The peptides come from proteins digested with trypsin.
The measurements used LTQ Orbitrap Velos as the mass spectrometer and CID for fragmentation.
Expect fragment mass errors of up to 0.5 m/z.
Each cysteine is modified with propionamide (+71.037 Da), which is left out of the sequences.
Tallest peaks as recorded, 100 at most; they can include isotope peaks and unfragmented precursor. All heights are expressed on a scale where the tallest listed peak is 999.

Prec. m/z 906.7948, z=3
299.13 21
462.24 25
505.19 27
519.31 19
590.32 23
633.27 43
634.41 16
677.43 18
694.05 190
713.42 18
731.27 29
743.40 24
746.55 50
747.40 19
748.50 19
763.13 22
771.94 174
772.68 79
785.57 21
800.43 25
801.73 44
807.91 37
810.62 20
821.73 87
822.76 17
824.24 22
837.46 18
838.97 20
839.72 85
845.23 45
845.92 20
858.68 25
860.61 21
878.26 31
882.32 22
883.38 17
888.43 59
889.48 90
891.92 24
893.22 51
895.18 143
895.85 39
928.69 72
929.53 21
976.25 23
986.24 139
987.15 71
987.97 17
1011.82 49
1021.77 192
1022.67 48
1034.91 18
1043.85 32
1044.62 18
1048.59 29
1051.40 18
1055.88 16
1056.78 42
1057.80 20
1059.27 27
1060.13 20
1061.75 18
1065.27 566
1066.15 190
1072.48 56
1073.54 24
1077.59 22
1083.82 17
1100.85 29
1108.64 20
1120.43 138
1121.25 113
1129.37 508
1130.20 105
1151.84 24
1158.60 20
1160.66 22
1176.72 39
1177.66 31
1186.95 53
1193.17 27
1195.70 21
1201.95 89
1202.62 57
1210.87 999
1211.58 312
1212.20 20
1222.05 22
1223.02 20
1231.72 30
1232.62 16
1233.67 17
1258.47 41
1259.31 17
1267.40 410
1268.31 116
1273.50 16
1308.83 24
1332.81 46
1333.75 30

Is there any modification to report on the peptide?
No reportable modification.

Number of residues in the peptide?
Peptide length = 25 residues.

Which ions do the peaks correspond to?
1210.87	y22(2+)
1065.27	y20(2+)
1129.37	y21(2+)
1267.40	y23(2+)
1021.77	y19(2+)
694.05	y12(2+)
771.94	y14(2+)
986.24	y18(2+)
1120.43	y21-H2O(2+) or y21-NH3(2+)
821.73	y15(2+)
928.69	y17(2+)
1072.48	y9
746.55	y7
1332.81	b13
633.27	y6
1176.72	b11
1177.66	b11 iso1
1333.75	b13 iso1
462.24	b4
743.40	y13(2+)
1073.54	y9 iso1
590.32	b5
1077.59	b10
299.13	b3
747.40	y7 iso1
634.41	y6 iso1

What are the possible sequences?
GQIYQSADTLVGVGKEYYINTAATR
Probability: 99%

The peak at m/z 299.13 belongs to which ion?
The m/z 299.13 peak is b3, meaning the first 3 residues (GQI), charge 1+.

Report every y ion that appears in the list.
y6, y7, y9, y12, y13, y14, y15, y17, y18, y19, y20, y21, y22 and y23.

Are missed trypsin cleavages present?
1; cleavage was missed after K15.